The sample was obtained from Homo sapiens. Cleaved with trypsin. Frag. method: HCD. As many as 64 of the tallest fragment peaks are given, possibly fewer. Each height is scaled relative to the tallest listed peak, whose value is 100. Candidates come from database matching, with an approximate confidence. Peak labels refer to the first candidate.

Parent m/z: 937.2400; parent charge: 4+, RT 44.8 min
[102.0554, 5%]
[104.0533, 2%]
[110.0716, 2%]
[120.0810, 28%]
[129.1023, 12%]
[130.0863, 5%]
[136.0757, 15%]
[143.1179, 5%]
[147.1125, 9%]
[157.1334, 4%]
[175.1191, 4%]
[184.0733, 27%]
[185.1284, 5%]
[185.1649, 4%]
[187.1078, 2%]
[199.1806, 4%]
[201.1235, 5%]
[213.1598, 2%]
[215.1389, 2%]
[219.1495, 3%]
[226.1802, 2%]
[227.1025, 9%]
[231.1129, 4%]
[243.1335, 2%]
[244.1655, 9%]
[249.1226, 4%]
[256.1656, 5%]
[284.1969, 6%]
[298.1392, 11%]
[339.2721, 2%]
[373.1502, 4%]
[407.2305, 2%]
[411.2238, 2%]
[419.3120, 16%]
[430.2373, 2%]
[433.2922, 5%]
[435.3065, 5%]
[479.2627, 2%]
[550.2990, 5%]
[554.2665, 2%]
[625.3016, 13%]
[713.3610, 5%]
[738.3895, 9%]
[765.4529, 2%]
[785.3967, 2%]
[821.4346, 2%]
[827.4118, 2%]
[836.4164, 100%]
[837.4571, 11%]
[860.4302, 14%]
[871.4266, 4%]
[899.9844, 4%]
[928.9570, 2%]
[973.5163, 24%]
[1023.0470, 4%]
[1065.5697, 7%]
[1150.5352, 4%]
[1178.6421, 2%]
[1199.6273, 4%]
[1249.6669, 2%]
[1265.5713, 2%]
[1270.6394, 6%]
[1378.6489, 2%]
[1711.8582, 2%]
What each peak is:
147.1125  y1
244.1655  y2
407.2305  y3
554.2665  y4
625.3016  y5
738.3895  y6
837.4571  y7
1065.5697  y9
1178.6421  y10
1249.6669  y11
1711.8582  y15
479.2627  b4
550.2990  b5
713.3610  b6
860.4302  b7
973.5163  b8
1199.6273  b10
1270.6394  b11
129.1023  y1-H2O
130.0863  y1-NH3
102.0554  a1
256.1656  int(AAL)
284.1969  int(VLA)
298.1392  int(PEA)
411.2238  int(LPEA)
104.0533  imm M
110.0716  imm H
120.0810  imm F
136.0757  imm Y
Candidate: EHVLAYFLPEAPAELLQIFDEAALEVVLAM[Oxidation]YPK (confidence 98%)
Calculated mass: 3744.9365 Da | Precursor mass error: -1.5 ppm | Share of listed intensity explained: 47% | Cleavages seen: 18 of 32 | Precursor neutral mass: 3744.931 Da | Residues the ladder does not order: E1-L4, P9-E10, P12-I18, F19-A22, E25-V26